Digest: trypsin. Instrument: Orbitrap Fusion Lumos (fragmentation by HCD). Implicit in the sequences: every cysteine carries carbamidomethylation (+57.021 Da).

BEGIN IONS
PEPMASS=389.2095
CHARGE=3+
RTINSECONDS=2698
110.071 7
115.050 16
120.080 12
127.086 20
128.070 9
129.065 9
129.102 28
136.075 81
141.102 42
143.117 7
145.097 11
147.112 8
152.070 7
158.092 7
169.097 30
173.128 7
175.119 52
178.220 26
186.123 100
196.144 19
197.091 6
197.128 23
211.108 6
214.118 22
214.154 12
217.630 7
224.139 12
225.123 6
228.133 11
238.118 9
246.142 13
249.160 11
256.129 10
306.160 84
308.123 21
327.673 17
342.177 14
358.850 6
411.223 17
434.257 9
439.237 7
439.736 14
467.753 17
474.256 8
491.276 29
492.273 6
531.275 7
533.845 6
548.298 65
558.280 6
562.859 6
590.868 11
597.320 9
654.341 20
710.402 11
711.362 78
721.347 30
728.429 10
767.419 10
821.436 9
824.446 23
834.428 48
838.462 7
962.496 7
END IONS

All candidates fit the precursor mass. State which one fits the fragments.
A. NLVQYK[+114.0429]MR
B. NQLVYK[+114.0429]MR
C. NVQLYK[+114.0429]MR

C.

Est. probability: 0.99
Matched peaks: y1 175.119, y2 306.160, y3 548.298, y4 711.362, y5 824.446, b2 214.118, b3 342.177, y1-NH3 158.092, y3-NH3 531.275, b2-NH3 197.091, a2 186.123, int VQ 228.133, immonium Y 136.075